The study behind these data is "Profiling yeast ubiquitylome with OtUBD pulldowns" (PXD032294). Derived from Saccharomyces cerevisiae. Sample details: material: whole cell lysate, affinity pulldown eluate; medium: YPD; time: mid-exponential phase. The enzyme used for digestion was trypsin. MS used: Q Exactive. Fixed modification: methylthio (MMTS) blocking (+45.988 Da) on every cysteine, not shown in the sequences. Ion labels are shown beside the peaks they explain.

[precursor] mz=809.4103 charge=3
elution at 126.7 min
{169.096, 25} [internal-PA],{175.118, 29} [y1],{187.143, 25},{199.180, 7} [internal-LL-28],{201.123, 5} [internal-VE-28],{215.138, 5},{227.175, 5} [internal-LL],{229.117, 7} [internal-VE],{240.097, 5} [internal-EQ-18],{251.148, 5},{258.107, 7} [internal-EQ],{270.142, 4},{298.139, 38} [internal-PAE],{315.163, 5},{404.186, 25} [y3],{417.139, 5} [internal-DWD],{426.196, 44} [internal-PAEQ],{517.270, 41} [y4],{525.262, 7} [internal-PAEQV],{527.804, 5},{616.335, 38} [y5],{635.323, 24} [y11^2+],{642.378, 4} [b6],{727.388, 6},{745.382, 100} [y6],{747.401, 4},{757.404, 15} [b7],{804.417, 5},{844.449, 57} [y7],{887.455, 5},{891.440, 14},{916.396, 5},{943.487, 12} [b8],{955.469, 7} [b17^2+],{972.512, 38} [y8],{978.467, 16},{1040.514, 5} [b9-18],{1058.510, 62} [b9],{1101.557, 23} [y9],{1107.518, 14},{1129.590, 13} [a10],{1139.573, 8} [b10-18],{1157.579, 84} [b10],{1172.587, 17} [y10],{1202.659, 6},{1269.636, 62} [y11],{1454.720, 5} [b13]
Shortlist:
#1 KLLASEDWDVPAEQVEVINDR [99%]
PTMs: none
Molecular formula: C106H168N28O37
Share of listed intensity explained: 87%
Backbone bonds with an ion: 14 of 20
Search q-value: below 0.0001
From protein: Phosphoacetylglucosamine mutase (PCM1, P38628)
Residues: 239-259
Order taken from the database: K1-E6, N19-D20